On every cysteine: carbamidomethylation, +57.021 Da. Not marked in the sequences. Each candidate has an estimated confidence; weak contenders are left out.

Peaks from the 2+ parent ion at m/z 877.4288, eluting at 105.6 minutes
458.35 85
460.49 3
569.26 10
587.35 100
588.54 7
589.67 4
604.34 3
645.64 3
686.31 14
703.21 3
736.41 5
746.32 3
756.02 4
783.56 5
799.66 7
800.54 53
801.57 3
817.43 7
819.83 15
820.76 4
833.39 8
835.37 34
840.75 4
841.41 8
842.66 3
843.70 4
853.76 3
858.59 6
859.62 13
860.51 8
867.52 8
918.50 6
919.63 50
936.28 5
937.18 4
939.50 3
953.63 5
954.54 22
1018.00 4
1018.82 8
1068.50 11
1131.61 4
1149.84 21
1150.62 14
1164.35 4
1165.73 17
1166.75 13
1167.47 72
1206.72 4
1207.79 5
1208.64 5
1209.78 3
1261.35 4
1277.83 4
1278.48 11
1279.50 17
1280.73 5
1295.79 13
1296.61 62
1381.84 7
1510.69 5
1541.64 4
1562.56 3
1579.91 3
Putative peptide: DQETDFVLNVEPWR(+6.02) - possible, 45%
Peak annotations: 919.63 (y7), 460.49 (y7++), 1018.82 (y8), 1165.73 (y9), 1381.84 (y11), 756.02 (y12++), 819.83 (y13++), 736.41 (b6), 835.37 (b7), 817.43 (b7-H2O), 1166.75 (y9 M+1)

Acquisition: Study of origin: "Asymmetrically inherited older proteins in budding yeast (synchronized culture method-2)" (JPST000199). Biological source: Saccharomyces cerevisiae. Recorded for this sample: run type: fraction series; material: mother cells; time: one synchronized cell cycle from virgin G1 cells; fraction: 1. Enzyme used for proteolysis: trypsin. Acquisition was done on LTQ Orbitrap. Low-resolution MS/MS; allow 0.5 m/z on fragment masses.